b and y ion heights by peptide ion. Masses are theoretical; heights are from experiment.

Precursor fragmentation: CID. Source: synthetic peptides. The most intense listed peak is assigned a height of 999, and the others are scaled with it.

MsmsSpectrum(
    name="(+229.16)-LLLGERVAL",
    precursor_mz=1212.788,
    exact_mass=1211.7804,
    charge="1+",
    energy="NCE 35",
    mz_array=np.array([343.254, 456.338, 458.309, 569.422, 587.351, 626.444, 644.373, 755.486, 757.457, 870.541, 911.588, 1010.656, 1081.693]),
    intensity_array=np.array([97, 597, 366, 707, 24, 305, 122, 682, 158, 171, 999, 305, 682]),
    ann=["b1", "b2", "y4", "b3", "y5", "b4", "y6", "b5", "y7", "y8", "b6", "b7", "b8"]
)

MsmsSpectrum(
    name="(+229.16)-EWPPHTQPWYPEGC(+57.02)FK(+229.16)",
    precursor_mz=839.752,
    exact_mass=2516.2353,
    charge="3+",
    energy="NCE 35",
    mz_array=np.array([359.213, 376.276, 438.732, 483.749, 489.256, 523.344, 545.292, 553.285, 565.281, 601.811, 642.345, 658.321, 683.375, 694.851, 706.847, 739.398, 740.396, 770.876, 776.383, 821.400, 824.909, 869.439, 876.457, 889.930, 917.941, 938.456, 966.492, 977.504, 986.982, 997.956, 1071.491, 1080.022, 1105.563, 1129.555, 1315.634, 1388.695, 1412.687, 1551.758]),
    intensity_array=np.array([50, 60, 70, 90, 90, 40, 170, 320, 70, 80, 40, 20, 40, 190, 120, 30, 140, 20, 390, 120, 70, 50, 100, 70, 20, 10, 999, 60, 60, 10, 30, 50, 240, 160, 20, 10, 200, 30]),
    ann=["b1", "y1", "b5^2", "y6^2", "b6^2", "y2", "b2", "b7^2", "y7^2", "b8^2", "b3", "y8^2", "y3", "b9^2", "y9^2", "b4", "y4", "y10^2", "b10^2", "y11^2", "b11^2", "y5", "b5", "y12^2", "b13^2", "y13^2", "y6", "b6", "y14^2", "b14^2", "b15^2", "y15^2", "b7", "y7", "y8", "b9", "y9", "b10"]
)

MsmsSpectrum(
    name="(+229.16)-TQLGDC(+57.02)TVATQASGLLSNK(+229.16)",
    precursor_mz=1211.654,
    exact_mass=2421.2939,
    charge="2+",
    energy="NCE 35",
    mz_array=np.array([376.276, 459.276, 490.319, 572.361, 577.351, 629.382, 690.435, 709.414, 744.409, 759.938, 803.519, 839.953, 860.540, 897.467, 904.440, 947.572, 982.520, 1005.487, 1018.609, 1046.549, 1104.556, 1146.668, 1175.593, 1247.716, 1276.641, 1318.753, 1404.699, 1417.821, 1475.736, 1518.869, 1562.768, 1619.790, 1678.900, 1732.874, 1793.927, 1845.958, 1850.948, 1932.990, 1964.032]),
    intensity_array=np.array([200, 160, 140, 190, 440, 120, 240, 10, 999, 30, 100, 20, 260, 20, 130, 420, 30, 250, 400, 30, 470, 220, 420, 300, 170, 629, 160, 140, 230, 100, 130, 40, 609, 160, 40, 160, 170, 60, 50]),
    ann=["y1", "b2", "y2", "b3", "y3", "b4", "y4", "y12^2", "b5", "y13^2", "y5", "y14^2", "y6", "y15^2", "b6", "y7", "y17^2", "b7", "y8", "y18^2", "b8", "y9", "b9", "y10", "b10", "y11", "b11", "y12", "b12", "y13", "b13", "b14", "y14", "b15", "y15", "b16", "y16", "b17", "y17"]
)

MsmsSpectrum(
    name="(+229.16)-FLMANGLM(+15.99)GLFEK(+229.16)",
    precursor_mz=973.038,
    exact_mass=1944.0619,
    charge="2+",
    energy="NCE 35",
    mz_array=np.array([376.276, 377.239, 490.323, 505.318, 621.363, 627.342, 652.387, 662.860, 692.400, 765.471, 784.923, 806.443, 822.492, 863.465, 976.549, 1082.612, 1123.584, 1139.633, 1180.606, 1253.676, 1293.690, 1324.713, 1455.754, 1568.838, 1569.801]),
    intensity_array=np.array([476, 523, 666, 285, 738, 48, 571, 24, 785, 24, 119, 761, 785, 476, 214, 119, 166, 999, 48, 333, 238, 404, 95, 119, 404]),
    ann=["y1", "b1", "b2", "y2", "b3", "y9^2", "y3", "y10^2", "b4", "y4", "y12^2", "b5", "y5", "b6", "b7", "y7", "b8", "y8", "b9", "y9", "b10", "y10", "y11", "y12", "b12"]
)

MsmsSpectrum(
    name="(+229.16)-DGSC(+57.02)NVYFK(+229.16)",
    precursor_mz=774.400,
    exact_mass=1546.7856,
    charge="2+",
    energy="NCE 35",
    mz_array=np.array([345.197, 376.276, 402.219, 489.251, 523.344, 530.278, 573.794, 649.281, 686.407, 763.324, 785.476, 862.393, 899.519, 1025.456, 1059.549, 1146.582, 1172.524, 1203.603]),
    intensity_array=np.array([420, 500, 90, 230, 519, 30, 180, 150, 999, 430, 210, 599, 220, 390, 240, 80, 280, 589]),
    ann=["b1", "y1", "b2", "b3", "y2", "y6^2", "y7^2", "b4", "y3", "b5", "y4", "b6", "y5", "b7", "y6", "y7", "b8", "y8"]
)

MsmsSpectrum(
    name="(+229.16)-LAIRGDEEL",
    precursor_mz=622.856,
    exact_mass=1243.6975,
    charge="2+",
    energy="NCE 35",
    mz_array=np.array([342.242, 343.254, 370.753, 414.291, 428.266, 492.787, 527.375, 557.309, 683.477, 718.337, 831.421, 855.525, 902.458, 984.568, 1113.610]),
    intensity_array=np.array([90, 80, 30, 100, 999, 340, 160, 629, 30, 20, 60, 20, 180, 20, 10]),
    ann=["b4^2", "b1", "b5^2", "b2", "b6^2", "b7^2", "b3", "b8^2", "b4", "y6", "y7", "b6", "y8", "b7", "b8"]
)

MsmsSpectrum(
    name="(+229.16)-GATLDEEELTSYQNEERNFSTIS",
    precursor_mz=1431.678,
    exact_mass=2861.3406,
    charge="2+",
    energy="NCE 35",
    mz_array=np.array([459.276, 554.282, 572.361, 687.387, 816.430, 824.426, 945.473, 953.469, 1023.966, 1074.515, 1082.511, 1088.487, 1098.019, 1146.001, 1155.040, 1187.599, 1196.554, 1202.543, 1228.574, 1253.067, 1272.090, 1288.647, 1322.614, 1324.613, 1375.679, 1379.156, 1487.676, 1538.742, 1574.708, 1666.801, 1675.756, 1780.844, 1788.840, 1909.886, 1917.882]),
    intensity_array=np.array([40, 20, 70, 589, 80, 170, 220, 110, 30, 310, 80, 30, 150, 120, 110, 270, 200, 80, 300, 40, 160, 190, 460, 430, 120, 999, 150, 70, 190, 130, 240, 110, 230, 130, 150]),
    ann=["b3", "y5", "b4", "b5", "b6", "y7", "b7", "y8", "y17^2", "b8", "y9", "y18^2", "b17^2", "y19^2", "b18^2", "b9", "y10", "y20^2", "b19^2", "y21^2", "b20^2", "b10", "b21^2", "y11", "b11", "b22^2", "y12", "b12", "y13", "b13", "y14", "b14", "y15", "b15", "y16"]
)

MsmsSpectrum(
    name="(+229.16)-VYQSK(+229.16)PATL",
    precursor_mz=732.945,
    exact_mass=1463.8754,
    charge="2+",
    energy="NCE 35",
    mz_array=np.array([233.150, 329.239, 401.239, 492.302, 532.829, 581.355, 616.874, 620.361, 667.398, 707.393, 758.497, 845.529, 973.588, 1064.651, 1136.651]),
    intensity_array=np.array([20, 360, 70, 220, 999, 60, 509, 250, 889, 120, 150, 280, 200, 250, 639]),
    ann=["y2", "b1", "y4", "b2", "b5^2", "b6^2", "b7^2", "b3", "b8^2", "b4", "y5", "y6", "y7", "b5", "y8"]
)

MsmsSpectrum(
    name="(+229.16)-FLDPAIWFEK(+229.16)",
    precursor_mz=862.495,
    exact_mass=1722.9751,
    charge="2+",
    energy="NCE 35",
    mz_array=np.array([376.276, 377.239, 490.323, 505.318, 605.350, 652.387, 773.440, 838.466, 886.524, 951.550, 1022.587, 1072.603, 1119.640, 1219.671, 1234.667, 1347.751, 1348.714]),
    intensity_array=np.array([50, 70, 70, 40, 959, 80, 50, 150, 70, 40, 20, 30, 999, 20, 70, 50, 50]),
    ann=["y1", "b1", "b2", "y2", "b3", "y3", "b5", "y4", "b6", "y5", "y6", "b7", "y7", "b8", "y8", "y9", "b9"]
)

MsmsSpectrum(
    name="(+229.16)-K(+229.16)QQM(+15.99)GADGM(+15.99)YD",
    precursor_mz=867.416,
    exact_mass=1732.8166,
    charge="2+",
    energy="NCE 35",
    mz_array=np.array([587.428, 617.337, 645.847, 687.229, 719.365, 800.897]),
    intensity_array=np.array([40, 999, 40, 120, 120, 160]),
    ann=["b1", "b7^2", "b8^2", "y6", "b9^2", "b10^2"]
)

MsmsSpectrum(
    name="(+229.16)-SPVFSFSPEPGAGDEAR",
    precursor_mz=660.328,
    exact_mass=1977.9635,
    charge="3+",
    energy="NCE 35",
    mz_array=np.array([246.156, 317.202, 375.199, 386.683, 414.255, 490.226, 499.731, 513.323, 543.247, 547.247, 616.781, 618.284, 675.306, 733.831, 747.424, 772.358, 783.365, 831.892, 894.492, 901.401, 981.524, 998.454, 1085.486, 1207.620]),
    intensity_array=np.array([26, 263, 39, 447, 26, 53, 473, 999, 289, 657, 342, 66, 53, 26, 105, 552, 26, 53, 223, 79, 408, 447, 66, 79]),
    ann=["y2", "b1", "y3", "y8^2", "b2", "y4", "y10^2", "b3", "y11^2", "y5", "y12^2", "y6", "y7", "y14^2", "b5", "y8", "y15^2", "y16^2", "b6", "y9", "b7", "y10", "y11", "b9"]
)

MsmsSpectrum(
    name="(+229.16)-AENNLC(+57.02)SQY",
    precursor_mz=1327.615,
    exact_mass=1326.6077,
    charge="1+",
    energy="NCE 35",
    mz_array=np.array([430.250, 544.293, 658.336, 771.420, 898.372, 931.451, 1018.482, 1027.415, 1146.541]),
    intensity_array=np.array([60, 100, 350, 460, 10, 529, 360, 20, 999]),
    ann=["b2", "b3", "b4", "b5", "y7", "b6", "b7", "y8", "b8"]
)

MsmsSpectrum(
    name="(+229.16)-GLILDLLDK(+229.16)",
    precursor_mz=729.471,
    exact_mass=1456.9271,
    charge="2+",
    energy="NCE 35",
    mz_array=np.array([287.192, 359.239, 376.276, 400.276, 416.753, 473.295, 491.303, 513.360, 529.837, 586.379, 604.387, 626.444, 717.471, 741.471, 832.498, 854.555, 945.582, 967.639, 1058.666, 1082.666, 1171.750]),
    intensity_array=np.array([140, 30, 819, 250, 20, 300, 320, 420, 80, 140, 200, 340, 819, 949, 330, 210, 470, 210, 140, 999, 50]),
    ann=["b1", "y4^2", "y1", "b2", "y5^2", "y6^2", "y2", "b3", "y7^2", "y8^2", "y3", "b4", "y4", "b5", "y5", "b6", "y6", "b7", "y7", "b8", "y8"]
)